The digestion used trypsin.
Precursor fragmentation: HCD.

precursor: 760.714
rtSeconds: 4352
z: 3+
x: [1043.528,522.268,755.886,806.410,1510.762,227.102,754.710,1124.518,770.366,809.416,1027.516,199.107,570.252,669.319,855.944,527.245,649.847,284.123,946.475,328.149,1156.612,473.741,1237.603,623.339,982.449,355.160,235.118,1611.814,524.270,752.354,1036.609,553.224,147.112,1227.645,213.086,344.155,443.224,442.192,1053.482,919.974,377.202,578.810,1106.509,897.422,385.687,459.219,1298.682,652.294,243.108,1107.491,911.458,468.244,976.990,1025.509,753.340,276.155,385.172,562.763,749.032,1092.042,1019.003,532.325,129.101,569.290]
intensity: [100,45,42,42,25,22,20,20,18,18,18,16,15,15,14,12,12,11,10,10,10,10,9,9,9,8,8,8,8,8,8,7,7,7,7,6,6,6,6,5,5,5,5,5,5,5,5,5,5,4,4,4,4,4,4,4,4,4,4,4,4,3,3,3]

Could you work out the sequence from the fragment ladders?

The precursor appears at m/z 760.714 with charge 3+; its neutral mass is 2279.120 Da.

y-ion series, C-terminus onward, starting at 19.018 (water plus a proton):
y1 147.112: +128.094 = K
y2 276.155: +129.043 = E
y3 377.202: +101.047 = T
y4 524.270: +147.068 = F
y5 623.339: +99.069 = V
y6 809.416: +186.077 = W
y7 946.475: +137.059 = H
y8 1043.528: +97.053 = P
y9 1156.612: +113.084 = L/I
y10 1227.645: +71.033 = A
y11 1298.682: +71.037 = A
y13 1510.762: +212.080 = possibly D + P
y14 1611.814: +101.052 = T
The gap from the last y ion to the whole peptide (MH+) is 668.31, which corresponds to an open gap

Here is the b series, read from the N-terminus and starting from a proton (1.007):
b2 227.102: +226.095 = possibly E + P
b3 328.149: +101.047 = T
b4 442.192: +114.043 = N
b5 570.252: +128.060 = Q
b6 669.319: +99.067 = V
b7 770.366: +101.047 = T
b9 982.449: +212.083 = possibly D + P
b10 1053.482: +71.033 = A
b11 1124.518: +71.036 = A
b12 1237.603: +113.085 = L/I

The steps fix {226.095}TNQVT{212.083}AALPHWVFTEK, where a mass stands for residues that they leave open. L = Leu or Ile.

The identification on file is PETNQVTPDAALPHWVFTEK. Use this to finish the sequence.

PE weighs 226.095, for the gap of 226.095.
PD weighs 212.080, for the gap of 212.083.
The peptide's calculated mass is 2279.122 Da.

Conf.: firm
Assignments:
147.112,y1 +K
276.155,y2 +E
377.202,y3 +T
524.270,y4 +F
623.339,y5 +V
809.416,y6 +W
946.475,y7 +H
473.741,y7 2+
1043.528,y8 +P
522.268,y8 2+
1156.612,y9 +L
578.810,y9 2+
1227.645,y10 +A
1298.682,y11 +A
649.847,y11 2+
1510.762,y13 +PD
755.886,y13 2+
1611.814,y14 +T
806.410,y14 2+
855.944,y15 2+ +V
919.974,y16 2+ +Q
976.990,y17 2+ +N
1027.516,y18 2+ +T
1092.042,y19 2+ +E
227.102,b2 +PE
328.149,b3 +T
442.192,b4 +N
570.252,b5 +Q
669.319,b6 +V
770.366,b7 +T
982.449,b9 +PD
1053.482,b10 +A
1124.518,b11 +A
1237.603,b12 +L
129.101,y1-H2O
1025.509,y8-H2O
911.458,y16-NH3 2+
1019.003,y18-NH3 2+
553.224,b5-NH3
652.294,b6-NH3
752.354,b7-H2O
753.340,b7-NH3
1106.509,b11-H2O
1107.491,b11-NH3
199.107,a2
754.710,parent-H2O 3+
213.086,int. PD
235.118,int. PH
243.108,int. NQ
284.123,int. PDA
344.155,int. TNQ
355.160,int. PDAA
385.172,int. TPDA
443.224,int. TNQV
468.244,int. PDAAL